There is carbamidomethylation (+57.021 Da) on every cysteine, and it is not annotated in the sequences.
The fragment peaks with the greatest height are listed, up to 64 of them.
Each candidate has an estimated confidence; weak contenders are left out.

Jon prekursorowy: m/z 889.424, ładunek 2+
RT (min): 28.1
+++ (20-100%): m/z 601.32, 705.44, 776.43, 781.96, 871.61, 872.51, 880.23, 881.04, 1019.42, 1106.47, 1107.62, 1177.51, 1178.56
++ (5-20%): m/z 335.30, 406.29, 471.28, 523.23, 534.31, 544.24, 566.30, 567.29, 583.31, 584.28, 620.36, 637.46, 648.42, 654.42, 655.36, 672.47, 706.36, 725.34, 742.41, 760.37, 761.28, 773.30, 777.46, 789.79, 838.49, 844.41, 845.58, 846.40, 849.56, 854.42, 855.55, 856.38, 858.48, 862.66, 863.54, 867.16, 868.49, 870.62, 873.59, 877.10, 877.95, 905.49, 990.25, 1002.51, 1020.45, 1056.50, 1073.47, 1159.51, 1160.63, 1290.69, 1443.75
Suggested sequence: TNASNIASNEAGNQATSK
Chance of being right: 90%
Mods: none | Calculated mass: 1776.8238 Da | Intensity explained: 59% | Cleavages seen: 12 of 17 | Order taken from the database: T1-N2, A3-N5, T16-K18
Marked peaks:
335.30,y3
406.29,y4
471.28,b5-NH3
534.31,y5
583.31,b6-H2O
584.28,b6-NH3
601.32,b6
648.42,y6
654.42,b7-H2O
655.36,b7-NH3
672.47,b7
705.44,y7
706.36,y7 isotope
742.41,b8-NH3
776.43,y8
777.46,y8 isotope
781.96,y16²⁺
856.38,b9-NH3
880.23,precursor-H2O²⁺
905.49,y9
1002.51,b10
1019.42,y10
1020.45,y10 isotope
1056.50,b11-NH3
1073.47,b11
1106.47,y11
1107.62,y11 isotope
1159.51,y12-H2O
1177.51,y12
1178.56,y12 isotope
1290.69,y13
1443.75,b15

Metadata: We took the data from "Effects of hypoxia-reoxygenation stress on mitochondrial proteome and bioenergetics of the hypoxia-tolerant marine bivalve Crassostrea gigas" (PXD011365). Organism of origin: Magallana gigas. Experimental condition: material: gill mitochondria; extract: phosphoprotein-enriched mitochondrial proteins. Proteins were digested with trypsin. Which fragmentation method? CID. Fragment m/z values are accurate only to about 0.5.